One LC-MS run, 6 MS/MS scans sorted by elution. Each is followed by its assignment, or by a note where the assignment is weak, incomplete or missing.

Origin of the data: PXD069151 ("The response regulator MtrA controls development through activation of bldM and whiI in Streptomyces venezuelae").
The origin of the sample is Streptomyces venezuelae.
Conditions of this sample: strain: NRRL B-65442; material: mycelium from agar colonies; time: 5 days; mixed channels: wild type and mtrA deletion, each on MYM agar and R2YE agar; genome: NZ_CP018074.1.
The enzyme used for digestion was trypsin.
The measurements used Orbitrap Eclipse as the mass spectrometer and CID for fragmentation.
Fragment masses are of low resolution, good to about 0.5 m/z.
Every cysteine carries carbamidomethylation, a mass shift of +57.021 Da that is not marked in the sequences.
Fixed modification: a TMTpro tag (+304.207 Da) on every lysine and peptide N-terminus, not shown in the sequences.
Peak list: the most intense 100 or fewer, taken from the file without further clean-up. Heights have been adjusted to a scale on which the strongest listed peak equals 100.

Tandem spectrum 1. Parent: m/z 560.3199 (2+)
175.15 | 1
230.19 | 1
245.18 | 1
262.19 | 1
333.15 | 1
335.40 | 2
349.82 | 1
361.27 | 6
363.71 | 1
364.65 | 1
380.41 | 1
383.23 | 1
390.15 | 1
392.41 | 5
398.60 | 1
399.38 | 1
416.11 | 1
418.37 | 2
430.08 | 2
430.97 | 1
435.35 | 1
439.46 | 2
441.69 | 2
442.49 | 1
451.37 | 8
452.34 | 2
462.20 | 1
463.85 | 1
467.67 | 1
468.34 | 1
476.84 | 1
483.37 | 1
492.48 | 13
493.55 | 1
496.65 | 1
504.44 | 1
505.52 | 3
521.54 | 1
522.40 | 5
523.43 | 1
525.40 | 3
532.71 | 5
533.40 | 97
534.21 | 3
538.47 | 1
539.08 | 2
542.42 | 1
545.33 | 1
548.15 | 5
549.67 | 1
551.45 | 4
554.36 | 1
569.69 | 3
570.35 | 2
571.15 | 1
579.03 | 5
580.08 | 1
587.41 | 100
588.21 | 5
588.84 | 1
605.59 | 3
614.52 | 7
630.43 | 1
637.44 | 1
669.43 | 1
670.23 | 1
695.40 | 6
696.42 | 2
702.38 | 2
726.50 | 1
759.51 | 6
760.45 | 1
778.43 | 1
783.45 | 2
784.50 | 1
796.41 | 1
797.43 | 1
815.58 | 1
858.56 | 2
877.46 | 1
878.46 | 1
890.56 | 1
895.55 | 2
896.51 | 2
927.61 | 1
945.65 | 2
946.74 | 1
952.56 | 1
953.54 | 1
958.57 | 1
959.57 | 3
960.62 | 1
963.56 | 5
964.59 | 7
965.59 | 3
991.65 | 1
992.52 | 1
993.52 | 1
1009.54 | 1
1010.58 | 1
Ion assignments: 361.27 -> y3 | 587.41 -> y5 | 418.37 -> b1 | 533.40 -> b2 | 759.51 -> b4 | 858.56 -> b5 | 505.52 -> a2 | 551.45 -> prec-H2O++ | 534.21 -> b2 isotope | 760.45 -> b4 isotope
Likeliest peptide: IDPEVSR
Estimated probability: 65%
Close rivals: another sequence or form (prob. 35%)

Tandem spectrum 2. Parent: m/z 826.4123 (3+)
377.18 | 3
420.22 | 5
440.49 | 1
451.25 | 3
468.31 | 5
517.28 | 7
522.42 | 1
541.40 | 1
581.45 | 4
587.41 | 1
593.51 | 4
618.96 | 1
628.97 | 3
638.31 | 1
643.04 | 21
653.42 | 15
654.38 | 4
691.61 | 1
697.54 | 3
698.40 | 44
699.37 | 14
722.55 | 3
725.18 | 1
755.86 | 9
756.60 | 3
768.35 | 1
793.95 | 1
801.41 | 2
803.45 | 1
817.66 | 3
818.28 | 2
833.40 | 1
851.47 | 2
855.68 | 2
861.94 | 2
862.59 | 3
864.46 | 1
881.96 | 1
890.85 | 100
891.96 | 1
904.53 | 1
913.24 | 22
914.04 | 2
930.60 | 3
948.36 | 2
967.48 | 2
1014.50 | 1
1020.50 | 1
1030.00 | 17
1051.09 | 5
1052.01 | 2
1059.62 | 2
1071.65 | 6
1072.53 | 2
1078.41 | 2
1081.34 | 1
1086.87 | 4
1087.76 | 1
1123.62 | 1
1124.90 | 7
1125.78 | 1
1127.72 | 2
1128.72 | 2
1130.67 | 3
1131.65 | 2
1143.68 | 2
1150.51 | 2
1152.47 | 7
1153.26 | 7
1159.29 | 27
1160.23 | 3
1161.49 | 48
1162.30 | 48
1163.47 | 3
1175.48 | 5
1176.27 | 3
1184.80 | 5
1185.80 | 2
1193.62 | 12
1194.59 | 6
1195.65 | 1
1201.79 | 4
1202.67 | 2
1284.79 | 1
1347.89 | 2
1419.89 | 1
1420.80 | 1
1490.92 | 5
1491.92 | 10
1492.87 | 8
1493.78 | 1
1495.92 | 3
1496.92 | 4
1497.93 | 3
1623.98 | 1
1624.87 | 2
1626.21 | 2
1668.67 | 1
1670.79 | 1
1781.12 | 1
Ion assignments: 377.18 -> y3 | 653.42 -> y5 | 967.48 -> y8 | 1193.62 -> y10 | 861.94 -> y12++ | 890.85 -> y13++ | 698.40 -> b3 | 643.04 -> b6++ | 755.86 -> b8++ | 855.68 -> b10++ | 913.24 -> b11++ | 1051.09 -> b13++ | 1086.87 -> b14++ | 1152.47 -> b15++ | 654.38 -> y5 isotope | 699.37 -> b3 isotope | 1194.59 -> y10 isotope
Likeliest peptide: DYDGPKPEQADFEAMR
Estimated probability: 99%
Close rivals: -
Elemental formula: C96[13C]14H167N23[15N]4O35S
Calculated monoisotopic mass: 2476.2190 Da

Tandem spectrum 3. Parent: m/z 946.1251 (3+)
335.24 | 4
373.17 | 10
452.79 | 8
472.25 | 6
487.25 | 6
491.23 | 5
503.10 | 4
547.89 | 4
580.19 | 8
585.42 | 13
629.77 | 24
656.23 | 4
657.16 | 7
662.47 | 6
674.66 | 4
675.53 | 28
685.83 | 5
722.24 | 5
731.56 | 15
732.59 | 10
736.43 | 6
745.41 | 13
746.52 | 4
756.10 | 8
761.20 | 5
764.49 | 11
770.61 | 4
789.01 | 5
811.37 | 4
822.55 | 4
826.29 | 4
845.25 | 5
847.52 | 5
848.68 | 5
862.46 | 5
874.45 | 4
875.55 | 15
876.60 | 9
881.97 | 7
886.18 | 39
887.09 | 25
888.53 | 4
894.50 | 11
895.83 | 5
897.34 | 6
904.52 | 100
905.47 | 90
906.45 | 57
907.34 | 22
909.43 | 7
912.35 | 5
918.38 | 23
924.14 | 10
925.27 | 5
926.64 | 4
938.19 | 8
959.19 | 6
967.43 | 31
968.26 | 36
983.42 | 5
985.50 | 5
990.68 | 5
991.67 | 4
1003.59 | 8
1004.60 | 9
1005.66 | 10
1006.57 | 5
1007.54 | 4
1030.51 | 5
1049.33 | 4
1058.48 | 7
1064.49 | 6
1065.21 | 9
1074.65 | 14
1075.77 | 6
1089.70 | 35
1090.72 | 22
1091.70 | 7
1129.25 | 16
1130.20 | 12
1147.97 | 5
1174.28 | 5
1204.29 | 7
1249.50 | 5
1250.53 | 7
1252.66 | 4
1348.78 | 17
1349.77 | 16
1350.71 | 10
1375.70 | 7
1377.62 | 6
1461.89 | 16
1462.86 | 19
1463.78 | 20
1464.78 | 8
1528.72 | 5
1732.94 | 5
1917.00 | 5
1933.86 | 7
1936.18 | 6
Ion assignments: 335.24 -> y2 | 736.43 -> y7 | 904.52 -> y9 | 452.79 -> y9++ | 1003.59 -> y10 | 1074.65 -> y11 | 1375.70 -> y14 | 874.45 -> y17++ | 924.14 -> y18++ | 662.47 -> b3 | 875.55 -> b6 | 990.68 -> b7 | 1089.70 -> b8 | 1348.78 -> b10 | 1461.89 -> b11 | 731.56 -> b11++ | 789.01 -> b12++ | 967.43 -> b16++ | 876.60 -> b6 isotope | 1075.77 -> y11 isotope | 1090.72 -> b8 isotope | 1349.77 -> b10 isotope
Likeliest peptide: LDEGGVDVCVLDGEAVPAGGMGVCR
Estimated probability: 99%
Close rivals: -
Elemental formula: C111[13C]7H195N31[15N]2O41S3
Calculated monoisotopic mass: 2835.3526 Da

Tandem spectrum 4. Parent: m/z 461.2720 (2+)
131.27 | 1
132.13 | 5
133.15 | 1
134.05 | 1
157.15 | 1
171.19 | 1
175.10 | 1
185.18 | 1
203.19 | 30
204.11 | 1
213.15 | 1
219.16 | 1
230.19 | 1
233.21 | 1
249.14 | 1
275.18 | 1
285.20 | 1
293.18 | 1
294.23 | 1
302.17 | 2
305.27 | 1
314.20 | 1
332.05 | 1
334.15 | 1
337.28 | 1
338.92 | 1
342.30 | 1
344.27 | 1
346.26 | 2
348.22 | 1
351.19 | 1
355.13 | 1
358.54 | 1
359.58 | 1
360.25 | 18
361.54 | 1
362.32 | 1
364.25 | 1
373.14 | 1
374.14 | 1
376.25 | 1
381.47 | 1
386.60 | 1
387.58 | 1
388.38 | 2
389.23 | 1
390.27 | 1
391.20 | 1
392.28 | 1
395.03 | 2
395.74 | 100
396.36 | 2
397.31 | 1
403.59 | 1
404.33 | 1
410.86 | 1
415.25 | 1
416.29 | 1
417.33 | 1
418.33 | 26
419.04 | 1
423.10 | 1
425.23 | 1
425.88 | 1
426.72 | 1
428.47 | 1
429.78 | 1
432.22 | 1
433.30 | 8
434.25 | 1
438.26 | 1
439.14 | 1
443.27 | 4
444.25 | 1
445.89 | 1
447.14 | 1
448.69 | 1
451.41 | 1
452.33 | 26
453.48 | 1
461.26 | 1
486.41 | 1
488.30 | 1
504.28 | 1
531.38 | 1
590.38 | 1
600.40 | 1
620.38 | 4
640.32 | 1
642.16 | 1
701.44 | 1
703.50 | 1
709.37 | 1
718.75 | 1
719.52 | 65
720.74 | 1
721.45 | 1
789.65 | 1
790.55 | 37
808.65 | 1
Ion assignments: no assignments
Likeliest peptide: unknown

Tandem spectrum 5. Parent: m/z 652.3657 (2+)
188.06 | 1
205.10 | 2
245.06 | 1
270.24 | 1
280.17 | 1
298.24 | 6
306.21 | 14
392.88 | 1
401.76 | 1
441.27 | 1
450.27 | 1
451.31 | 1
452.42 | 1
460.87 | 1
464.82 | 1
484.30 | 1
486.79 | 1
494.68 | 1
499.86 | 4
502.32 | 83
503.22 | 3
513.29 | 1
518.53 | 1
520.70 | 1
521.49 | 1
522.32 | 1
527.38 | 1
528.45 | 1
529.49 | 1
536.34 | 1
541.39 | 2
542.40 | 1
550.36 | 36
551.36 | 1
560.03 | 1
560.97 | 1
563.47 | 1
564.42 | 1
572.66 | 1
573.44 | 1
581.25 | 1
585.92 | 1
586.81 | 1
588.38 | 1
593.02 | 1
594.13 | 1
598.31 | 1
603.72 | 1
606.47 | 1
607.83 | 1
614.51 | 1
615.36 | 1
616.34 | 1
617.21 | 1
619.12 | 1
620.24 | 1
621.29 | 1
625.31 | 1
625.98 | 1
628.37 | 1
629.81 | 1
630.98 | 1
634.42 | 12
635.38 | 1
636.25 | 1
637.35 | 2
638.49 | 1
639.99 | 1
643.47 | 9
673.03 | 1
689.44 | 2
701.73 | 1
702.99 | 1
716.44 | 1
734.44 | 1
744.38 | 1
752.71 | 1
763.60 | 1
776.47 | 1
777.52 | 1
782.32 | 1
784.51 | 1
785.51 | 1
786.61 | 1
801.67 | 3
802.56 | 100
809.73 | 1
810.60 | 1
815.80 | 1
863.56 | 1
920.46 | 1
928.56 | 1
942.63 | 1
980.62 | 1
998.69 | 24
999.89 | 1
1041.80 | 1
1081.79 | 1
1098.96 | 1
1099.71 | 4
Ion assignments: 306.21 -> y2 | 502.32 -> y4 | 802.56 -> b5 | 998.69 -> b7 | 1099.71 -> b8 | 643.47 -> prec-H2O++ | 503.22 -> y4 isotope
Likeliest peptide: GPETLPVTW
Estimated probability: 80%
Close rivals: another sequence or form (prob. 20%)

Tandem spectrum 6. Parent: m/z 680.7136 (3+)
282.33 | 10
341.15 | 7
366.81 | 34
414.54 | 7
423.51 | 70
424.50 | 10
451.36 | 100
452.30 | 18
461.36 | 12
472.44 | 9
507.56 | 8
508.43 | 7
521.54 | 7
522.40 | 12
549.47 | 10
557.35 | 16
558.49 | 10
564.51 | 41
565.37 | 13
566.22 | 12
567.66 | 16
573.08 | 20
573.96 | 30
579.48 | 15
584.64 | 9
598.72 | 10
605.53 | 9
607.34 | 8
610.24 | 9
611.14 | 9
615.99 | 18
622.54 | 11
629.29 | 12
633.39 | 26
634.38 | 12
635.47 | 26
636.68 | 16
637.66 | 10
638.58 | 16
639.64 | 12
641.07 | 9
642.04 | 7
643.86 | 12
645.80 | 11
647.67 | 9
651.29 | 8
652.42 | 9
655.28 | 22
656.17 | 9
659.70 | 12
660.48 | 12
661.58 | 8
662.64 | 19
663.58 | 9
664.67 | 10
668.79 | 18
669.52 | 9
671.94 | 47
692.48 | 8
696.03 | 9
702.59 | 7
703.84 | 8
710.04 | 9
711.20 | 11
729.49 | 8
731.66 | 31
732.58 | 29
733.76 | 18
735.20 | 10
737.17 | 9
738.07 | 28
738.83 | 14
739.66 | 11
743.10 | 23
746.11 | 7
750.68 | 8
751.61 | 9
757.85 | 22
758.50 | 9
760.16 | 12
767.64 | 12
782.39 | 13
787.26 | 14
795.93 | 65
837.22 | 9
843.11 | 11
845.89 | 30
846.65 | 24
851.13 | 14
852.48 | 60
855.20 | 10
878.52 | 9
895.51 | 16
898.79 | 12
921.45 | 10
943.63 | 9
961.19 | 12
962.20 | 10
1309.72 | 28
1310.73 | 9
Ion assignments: no assignments
Likeliest peptide: none found